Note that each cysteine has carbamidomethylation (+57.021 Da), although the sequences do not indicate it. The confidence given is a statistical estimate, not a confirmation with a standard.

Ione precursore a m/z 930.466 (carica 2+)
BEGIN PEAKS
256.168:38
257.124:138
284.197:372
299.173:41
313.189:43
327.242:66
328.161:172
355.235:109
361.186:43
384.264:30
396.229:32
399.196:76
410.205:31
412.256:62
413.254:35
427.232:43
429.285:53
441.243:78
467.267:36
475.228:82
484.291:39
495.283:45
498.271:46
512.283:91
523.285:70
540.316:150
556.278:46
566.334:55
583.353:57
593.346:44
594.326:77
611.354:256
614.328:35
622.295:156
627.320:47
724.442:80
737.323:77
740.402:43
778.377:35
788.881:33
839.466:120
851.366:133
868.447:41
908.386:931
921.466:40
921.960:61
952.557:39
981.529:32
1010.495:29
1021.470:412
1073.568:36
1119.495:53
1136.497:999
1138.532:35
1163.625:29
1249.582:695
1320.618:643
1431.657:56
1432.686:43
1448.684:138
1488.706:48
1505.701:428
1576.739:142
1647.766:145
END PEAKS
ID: VLAAGQAIDIGNDFNEGR (very strong, 99%)
Theoretical neutral mass: 1858.9173 Da
Intensity explained: 85%
Bond coverage: 14 of 17
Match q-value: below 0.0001
Residues the ladder does not order: V1-L2, E16-R18
Fragment matches: 361.186 = y3, 475.228 = y4, 622.295 = y5, 737.323 = y6, 851.366 = y7, 908.386 = y8, 1021.470 = y9, 1136.497 = y10, 1249.582 = y11, 1320.618 = y12, 1448.684 = y13, 1505.701 = y14, 1576.739 = y15, 788.881 = y15++, 1647.766 = y16, 284.197 = b3, 355.235 = b4, 412.256 = b5, 540.316 = b6, 611.354 = b7, 724.442 = b8, 839.466 = b9, 952.557 = b10, 1431.657 = y13-NH3, 523.285 = b6-NH3, 593.346 = b7-H2O, 594.326 = b7-NH3, 327.242 = a4, 384.264 = a5, 583.353 = a7, 921.466 = precursor-H2O++, 921.960 = precursor-NH3++, 256.168 = int LAA, 257.124 = int AGQ, 313.189 = int QAI, 328.161 = int AAGQ

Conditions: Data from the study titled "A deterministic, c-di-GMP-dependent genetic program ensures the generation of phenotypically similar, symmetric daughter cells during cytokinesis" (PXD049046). Organism(s): Myxococcus xanthus. The sample: material: cells; treatment: biotin 100 µM and cephalexin 35 µg/ml; time: 4 h; medium: 1% CTT liquid medium; extract: streptavidin enrichment of biotinylated proteins, on-bead tryptic digest. Proteolysis: trypsin. MS instrument: Orbitrap Exploris 480 | fragmentation: HCD.